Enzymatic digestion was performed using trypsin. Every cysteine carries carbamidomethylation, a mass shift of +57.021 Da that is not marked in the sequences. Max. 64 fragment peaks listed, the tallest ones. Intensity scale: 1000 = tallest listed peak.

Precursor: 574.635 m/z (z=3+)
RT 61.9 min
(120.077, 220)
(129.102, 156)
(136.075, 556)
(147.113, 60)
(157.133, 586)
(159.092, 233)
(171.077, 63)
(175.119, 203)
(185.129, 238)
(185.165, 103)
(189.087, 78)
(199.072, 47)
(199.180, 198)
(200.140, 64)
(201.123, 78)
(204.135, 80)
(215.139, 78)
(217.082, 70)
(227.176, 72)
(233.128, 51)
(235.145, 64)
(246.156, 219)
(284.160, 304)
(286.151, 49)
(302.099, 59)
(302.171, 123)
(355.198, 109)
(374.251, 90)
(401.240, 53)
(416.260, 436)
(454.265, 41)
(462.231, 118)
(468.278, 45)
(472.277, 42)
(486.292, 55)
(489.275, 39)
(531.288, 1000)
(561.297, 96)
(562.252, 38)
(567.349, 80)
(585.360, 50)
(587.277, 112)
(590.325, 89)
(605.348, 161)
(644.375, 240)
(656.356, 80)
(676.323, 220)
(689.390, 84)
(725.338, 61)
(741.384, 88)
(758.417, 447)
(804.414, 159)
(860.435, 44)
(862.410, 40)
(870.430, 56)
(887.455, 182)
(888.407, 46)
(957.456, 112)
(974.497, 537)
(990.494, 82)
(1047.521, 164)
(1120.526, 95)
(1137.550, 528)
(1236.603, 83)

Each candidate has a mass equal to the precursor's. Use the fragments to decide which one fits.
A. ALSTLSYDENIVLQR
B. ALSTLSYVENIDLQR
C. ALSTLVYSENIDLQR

C, namely ALSTLVYSENIDLQR. Matched b and y ion counts: 5 for A, 9 for B and 11 for C.

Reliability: strong
Peak assignments:
m/z 136.075: Y immonium
m/z 157.133: a2
m/z 171.077: internal ST-H2O
m/z 175.119: y1
m/z 185.129: b2
m/z 189.087: internal ST
m/z 199.072: internal SE-H2O
m/z 201.123: internal LS
m/z 215.139: internal TL
m/z 217.082: internal SE
m/z 284.160: internal LST-H2O
m/z 286.151: y2-NH3
m/z 302.171: internal LST
m/z 355.198: b4-H2O
m/z 401.240: internal STLV
m/z 416.260: y3
m/z 468.278: b5-H2O
m/z 486.292: b5
m/z 531.288: y4
m/z 567.349: b6-H2O
m/z 585.360: b6
m/z 644.375: y5
m/z 741.384: y6-NH3
m/z 758.417: y6
m/z 870.430: y7-NH3
m/z 887.455: y7
m/z 957.456: y8-NH3
m/z 974.497: y8
m/z 1120.526: y9-NH3
m/z 1137.550: y9